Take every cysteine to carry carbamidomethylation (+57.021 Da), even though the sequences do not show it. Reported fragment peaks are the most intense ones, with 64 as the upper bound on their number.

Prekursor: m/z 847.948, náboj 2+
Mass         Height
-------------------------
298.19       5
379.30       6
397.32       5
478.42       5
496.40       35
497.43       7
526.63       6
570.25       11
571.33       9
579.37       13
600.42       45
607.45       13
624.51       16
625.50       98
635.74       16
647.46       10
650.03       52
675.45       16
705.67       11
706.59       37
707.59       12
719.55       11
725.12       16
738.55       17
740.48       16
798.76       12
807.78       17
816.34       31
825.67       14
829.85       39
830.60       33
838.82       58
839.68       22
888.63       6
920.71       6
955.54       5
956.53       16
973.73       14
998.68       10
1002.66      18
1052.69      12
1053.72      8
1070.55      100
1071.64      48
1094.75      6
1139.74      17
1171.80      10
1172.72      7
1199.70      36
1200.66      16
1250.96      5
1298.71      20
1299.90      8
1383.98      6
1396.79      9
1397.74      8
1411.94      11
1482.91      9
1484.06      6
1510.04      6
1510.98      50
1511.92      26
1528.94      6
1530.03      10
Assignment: VFYQHNR(+10.01)DEVIVR(+10.01) (confidence 99%)
PTMs: a heavy SILAC label on R7 and a heavy SILAC label on R13
Chemical formula: C63[13C]12H115N15[15N]8O21
Monoisotopic mass: 1693.8803 Da
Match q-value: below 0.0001
Fragment matches: 379.30 y3-H2O; 397.32 y3; 478.42 y4-H2O; 496.40 y4; 497.43 y4 13C; 579.37 y9²⁺; 600.42 b9²⁺; 607.45 y5-H2O; 625.50 y5; 647.46 a5; 650.03 b10²⁺; 675.45 b5; 706.59 b11²⁺; 725.12 y11²⁺; 740.48 y6; 798.76 y12²⁺; 838.82 p-H2O²⁺; 888.63 y7-H2O; 955.54 b7; 1002.66 y8-H2O; 1070.55 b8; 1071.64 b8 13C; 1139.74 y9-H2O; 1199.70 b9; 1200.66 b9 13C; 1298.71 b10; 1299.90 b10 13C; 1482.91 a12; 1510.98 b12; 1511.92 b12 13C

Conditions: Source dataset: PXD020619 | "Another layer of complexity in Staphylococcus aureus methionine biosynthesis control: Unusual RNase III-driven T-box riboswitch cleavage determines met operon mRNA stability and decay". organism=Staphylococcus aureus subsp. aureus str. Newman. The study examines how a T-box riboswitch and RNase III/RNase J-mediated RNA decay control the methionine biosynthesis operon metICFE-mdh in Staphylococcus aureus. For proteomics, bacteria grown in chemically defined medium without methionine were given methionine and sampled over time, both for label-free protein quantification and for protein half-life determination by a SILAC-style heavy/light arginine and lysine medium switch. Experimental condition: strain: Newman; material: cells; medium: chemically defined medium without methionine; treatment: methionine addition after methionine deprivation; dose: 10 mM methionine. Proteolysis was carried out with trypsin. MS2 resolution: low (0.5 m/z tolerance).